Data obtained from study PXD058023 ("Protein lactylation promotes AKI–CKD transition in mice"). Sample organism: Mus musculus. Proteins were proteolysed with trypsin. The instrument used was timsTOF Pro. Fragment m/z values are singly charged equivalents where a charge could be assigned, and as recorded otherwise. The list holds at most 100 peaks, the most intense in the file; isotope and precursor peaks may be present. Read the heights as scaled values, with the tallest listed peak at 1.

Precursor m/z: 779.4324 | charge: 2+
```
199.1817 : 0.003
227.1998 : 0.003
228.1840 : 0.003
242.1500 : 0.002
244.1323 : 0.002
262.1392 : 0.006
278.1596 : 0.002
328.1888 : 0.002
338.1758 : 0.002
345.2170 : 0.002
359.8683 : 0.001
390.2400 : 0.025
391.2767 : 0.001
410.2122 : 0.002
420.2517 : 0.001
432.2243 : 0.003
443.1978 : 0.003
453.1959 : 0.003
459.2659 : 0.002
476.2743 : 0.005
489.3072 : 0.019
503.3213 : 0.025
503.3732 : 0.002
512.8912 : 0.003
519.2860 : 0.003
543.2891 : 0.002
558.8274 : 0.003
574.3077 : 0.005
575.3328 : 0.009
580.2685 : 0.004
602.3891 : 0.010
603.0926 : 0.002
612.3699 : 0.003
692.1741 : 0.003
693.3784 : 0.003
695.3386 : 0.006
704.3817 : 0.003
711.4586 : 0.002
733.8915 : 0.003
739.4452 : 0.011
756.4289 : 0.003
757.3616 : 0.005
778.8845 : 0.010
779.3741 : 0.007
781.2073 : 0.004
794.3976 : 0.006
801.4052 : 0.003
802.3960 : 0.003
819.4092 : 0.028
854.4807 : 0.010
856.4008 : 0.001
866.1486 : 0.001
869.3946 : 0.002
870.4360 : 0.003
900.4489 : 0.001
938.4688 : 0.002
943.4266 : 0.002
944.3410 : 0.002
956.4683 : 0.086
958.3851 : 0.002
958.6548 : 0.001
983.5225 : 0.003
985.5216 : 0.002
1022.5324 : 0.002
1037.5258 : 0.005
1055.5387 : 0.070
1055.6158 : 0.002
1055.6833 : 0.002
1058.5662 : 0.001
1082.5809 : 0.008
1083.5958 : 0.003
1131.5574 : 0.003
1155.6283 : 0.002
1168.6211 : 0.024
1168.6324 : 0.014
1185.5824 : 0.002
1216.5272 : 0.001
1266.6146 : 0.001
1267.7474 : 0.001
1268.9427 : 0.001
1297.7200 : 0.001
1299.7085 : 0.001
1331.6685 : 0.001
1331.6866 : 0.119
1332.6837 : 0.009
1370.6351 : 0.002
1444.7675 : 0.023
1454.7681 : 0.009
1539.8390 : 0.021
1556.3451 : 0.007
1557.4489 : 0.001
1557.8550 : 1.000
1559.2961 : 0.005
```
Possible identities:
  IIYIVHDEVK[+86.0368]DK (confidence 0.85)
Mods: hydroxyisobutyrylation on K10
Monoisotopic mass: 1556.8450 Da
Precursor mass error: +3.4 ppm
Matched intensity: 88%
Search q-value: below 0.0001
Protein match: Proteasome subunit alpha type-3 (Psma3, O70435)
Protein's organism: Mus musculus
Measured neutral mass: 1556.850 Da
Residues the ladder does not order: D11-K12
Identified fragments: 262.1392 is y2, 476.2743 is y3, 575.3328 is y4, 704.3817 is y5, 819.4092 is y6, 410.2122 is y6^2, 956.4683 is y7, 1055.5387 is y8, 1168.6211 is y9, 1331.6866 is y10, 1444.7675 is y11, 390.2400 is b3, 503.3213 is b4, 602.3891 is b5, 739.4452 is b6, 854.4807 is b7, 983.5225 is b8, 1082.5809 is b9, 244.1323 is y2-18, 801.4052 is y6-18, 938.4688 is y7-18, 1037.5258 is y8-18, 199.1817 is a2, 711.4586 is a6, 1557.8550 is precursor, 489.3072 is int(IYIV), 1332.6837 is y10 13C